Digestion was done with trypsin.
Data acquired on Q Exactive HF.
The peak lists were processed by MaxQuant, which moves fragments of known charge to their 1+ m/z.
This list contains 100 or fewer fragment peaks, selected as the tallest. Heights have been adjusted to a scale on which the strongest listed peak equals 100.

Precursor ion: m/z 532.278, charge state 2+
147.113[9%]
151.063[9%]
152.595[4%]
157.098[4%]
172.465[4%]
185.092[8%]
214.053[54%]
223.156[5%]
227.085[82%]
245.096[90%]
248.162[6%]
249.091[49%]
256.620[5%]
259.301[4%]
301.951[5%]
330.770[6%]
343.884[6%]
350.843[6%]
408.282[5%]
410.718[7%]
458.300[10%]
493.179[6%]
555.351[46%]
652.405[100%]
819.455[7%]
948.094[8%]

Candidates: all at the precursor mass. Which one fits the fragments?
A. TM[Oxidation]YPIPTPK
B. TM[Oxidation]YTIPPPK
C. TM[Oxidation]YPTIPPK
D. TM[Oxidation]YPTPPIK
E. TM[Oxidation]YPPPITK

Result: E, TM[Oxidation]YPPPITK.

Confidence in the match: 99%
What each peak is:
- 147.113: y1
- 185.092: b2-CH4SO
- 248.162: y2
- 249.091: b2
- 458.300: y4
- 555.351: y5
- 652.405: y6